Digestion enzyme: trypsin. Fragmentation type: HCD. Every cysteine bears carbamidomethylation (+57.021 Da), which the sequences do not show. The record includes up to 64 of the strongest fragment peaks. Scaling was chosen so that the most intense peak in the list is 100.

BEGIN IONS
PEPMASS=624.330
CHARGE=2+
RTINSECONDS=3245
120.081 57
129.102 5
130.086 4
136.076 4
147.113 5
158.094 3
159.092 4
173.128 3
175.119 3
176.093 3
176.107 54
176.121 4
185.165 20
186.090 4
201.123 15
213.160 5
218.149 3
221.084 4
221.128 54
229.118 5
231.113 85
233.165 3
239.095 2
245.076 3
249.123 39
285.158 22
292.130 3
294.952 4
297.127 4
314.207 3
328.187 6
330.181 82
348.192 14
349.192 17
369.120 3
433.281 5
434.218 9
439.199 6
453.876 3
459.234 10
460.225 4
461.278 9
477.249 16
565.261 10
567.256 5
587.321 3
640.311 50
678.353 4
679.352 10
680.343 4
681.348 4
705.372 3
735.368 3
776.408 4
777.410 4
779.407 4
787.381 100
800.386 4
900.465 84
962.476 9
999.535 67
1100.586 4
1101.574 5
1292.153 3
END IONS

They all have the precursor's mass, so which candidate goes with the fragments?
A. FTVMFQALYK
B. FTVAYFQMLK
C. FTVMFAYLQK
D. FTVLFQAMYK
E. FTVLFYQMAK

Which one? E, FTVLFYQMAK.

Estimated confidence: 99%
Interpreted peaks:
120.081  F immonium
129.102  y1-H2O
130.086  y1-NH3
136.076  Y immonium
147.113  y1
185.165  int. VL-CO
201.123  y2-NH3
213.160  int. VL
218.149  y2
221.128  a2
231.113  b2-H2O
249.123  b2
292.130  int. YQ
314.207  int. TVL
330.181  b3-H2O
348.192  b3
349.192  y3
433.281  a4
439.199  int. FYQ
460.225  y4-NH3
461.278  b4
477.249  y4
640.311  y5
787.381  y6
900.465  y7
999.535  y8
1100.586  y9